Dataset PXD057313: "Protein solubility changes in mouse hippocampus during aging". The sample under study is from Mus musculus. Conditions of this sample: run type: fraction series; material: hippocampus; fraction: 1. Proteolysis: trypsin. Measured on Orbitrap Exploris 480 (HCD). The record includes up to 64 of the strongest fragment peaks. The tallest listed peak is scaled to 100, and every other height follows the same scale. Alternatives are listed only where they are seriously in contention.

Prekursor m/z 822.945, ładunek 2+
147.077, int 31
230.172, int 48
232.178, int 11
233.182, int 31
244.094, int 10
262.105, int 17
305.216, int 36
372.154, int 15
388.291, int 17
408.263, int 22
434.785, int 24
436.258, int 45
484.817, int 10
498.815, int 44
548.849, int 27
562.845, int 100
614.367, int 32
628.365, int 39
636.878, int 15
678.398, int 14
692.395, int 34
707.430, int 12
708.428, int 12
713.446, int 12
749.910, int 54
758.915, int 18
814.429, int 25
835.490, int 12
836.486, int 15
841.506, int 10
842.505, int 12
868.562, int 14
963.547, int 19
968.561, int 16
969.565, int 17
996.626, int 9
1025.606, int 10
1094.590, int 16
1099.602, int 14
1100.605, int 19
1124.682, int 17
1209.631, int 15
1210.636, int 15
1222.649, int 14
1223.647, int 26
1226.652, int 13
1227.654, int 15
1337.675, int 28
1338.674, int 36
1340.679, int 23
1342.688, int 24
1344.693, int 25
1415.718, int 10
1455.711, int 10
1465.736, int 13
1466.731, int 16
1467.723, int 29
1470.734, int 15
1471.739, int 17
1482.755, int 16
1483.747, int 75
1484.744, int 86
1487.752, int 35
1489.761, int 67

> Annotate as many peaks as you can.
147.077 -> y1; 262.105 -> y2; 1209.631 -> y7; 436.258 -> b1; 868.562 -> b2; 996.626 -> b3; 1124.682 -> b4; 562.845 -> b4^2; 628.365 -> b5^2; 692.395 -> b6^2; 749.910 -> b7^2; 244.094 -> y2-H2O; 372.154 -> y3-H2O; 408.263 -> a1; 814.429 -> precursor-NH3^2; 305.216 -> cleaved tag; 1210.636 -> y7+i

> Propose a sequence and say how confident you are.
#1 (tmtpro)-MK(tmtpro)QQMQDQ (prob. 99%)

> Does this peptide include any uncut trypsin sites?
1: after K2.

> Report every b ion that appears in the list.
b1, b2, b3, b4, b5, b6 and b7.

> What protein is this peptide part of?
Septin-5 (Septin5, Q9Z2Q6), residues 362 to 369.